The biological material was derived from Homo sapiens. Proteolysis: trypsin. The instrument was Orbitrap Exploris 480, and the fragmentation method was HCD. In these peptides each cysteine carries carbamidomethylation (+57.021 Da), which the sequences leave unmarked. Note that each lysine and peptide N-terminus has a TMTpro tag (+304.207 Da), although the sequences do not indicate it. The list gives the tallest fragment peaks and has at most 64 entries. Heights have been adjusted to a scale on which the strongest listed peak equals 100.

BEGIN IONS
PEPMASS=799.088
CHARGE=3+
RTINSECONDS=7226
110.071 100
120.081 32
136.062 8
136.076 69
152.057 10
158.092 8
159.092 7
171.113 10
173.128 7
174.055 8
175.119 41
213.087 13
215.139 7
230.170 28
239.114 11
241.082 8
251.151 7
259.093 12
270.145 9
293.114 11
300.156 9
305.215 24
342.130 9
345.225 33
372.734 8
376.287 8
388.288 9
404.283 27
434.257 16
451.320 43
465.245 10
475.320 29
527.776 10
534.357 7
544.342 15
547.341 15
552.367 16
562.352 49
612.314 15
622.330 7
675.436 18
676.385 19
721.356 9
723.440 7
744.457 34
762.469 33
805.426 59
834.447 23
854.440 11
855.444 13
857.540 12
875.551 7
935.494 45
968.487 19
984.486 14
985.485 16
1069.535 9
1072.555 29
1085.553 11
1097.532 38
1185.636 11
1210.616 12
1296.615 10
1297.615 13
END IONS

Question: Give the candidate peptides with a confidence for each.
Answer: EIEEYELLHTLNFDAVR
Probability correct: 0.99

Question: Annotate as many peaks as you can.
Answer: [(175.119, "y1"), (345.225, "y3"), (721.356, "y6"), (834.447, "y7"), (935.494, "y8"), (1072.555, "y9"), (1185.636, "y10"), (434.257, "b1"), (547.341, "b2"), (676.385, "b3"), (805.426, "b4"), (968.487, "b5"), (1097.532, "b6"), (1210.616, "b7"), (158.092, "y1-NH3"), (527.776, "y9-H2O 2+"), (1069.535, "a6"), (171.113, "internal-AV"), (215.139, "internal-TL"), (239.114, "internal-HT"), (241.082, "internal-EE-H2O"), (251.151, "internal-LH"), (259.093, "internal-EE"), (293.114, "internal-EY"), (110.071, "imm(H)"), (120.081, "imm(F)"), (136.076, "imm(Y)"), (305.215, "whole tag")]

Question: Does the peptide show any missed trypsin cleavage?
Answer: Zero.